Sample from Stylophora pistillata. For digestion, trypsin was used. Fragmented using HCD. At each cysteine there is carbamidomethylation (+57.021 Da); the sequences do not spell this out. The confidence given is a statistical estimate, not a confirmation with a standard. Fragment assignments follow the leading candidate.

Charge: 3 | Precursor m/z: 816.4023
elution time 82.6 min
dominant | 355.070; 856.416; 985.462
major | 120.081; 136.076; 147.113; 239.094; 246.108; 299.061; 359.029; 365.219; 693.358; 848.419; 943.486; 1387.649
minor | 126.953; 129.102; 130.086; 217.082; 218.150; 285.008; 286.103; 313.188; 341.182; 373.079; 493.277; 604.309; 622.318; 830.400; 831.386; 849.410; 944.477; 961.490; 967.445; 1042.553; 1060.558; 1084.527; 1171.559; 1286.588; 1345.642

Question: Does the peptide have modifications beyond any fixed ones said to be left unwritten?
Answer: Negative.

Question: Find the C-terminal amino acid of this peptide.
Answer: The residue is lysine (K).

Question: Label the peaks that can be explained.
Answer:
y1 +K: 147.113
y2 +A: 218.150
y3 +F: 365.219
y4 +Q: 493.277
y5 +E: 622.318
y6 +A: 693.358
y7 +Y: 856.416
y8 +E: 985.462
y9 +V: 1084.527
y10 +S: 1171.559
y11 +D: 1286.588
y12 +T: 1387.649
b3 +SGT: 246.108
b8: 848.419
b9 +L: 961.490
b10 +V: 1060.558
y1-18: 129.102
y1-17: 130.086
y5-18: 604.309
y8-18: 967.445
b4-18: 341.182
b8-18: 830.400
b8-17: 831.386
b9-18: 943.486
b9-17: 944.477
b10-18: 1042.553
b13-18: 1345.642
internal-TD: 217.082
F immonium: 120.081
Y immonium: 136.076

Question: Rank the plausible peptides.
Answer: SGTIFDNILVTDSVEYAEQFAK 0.99

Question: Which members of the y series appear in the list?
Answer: y1, y2, y3, y4, y5, y6, y7, y8, y9, y10, y11 and y12.

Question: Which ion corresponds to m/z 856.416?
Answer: Peak m/z 856.416 -> y7: the last 7 residues (YAEQFAK), charge 1+.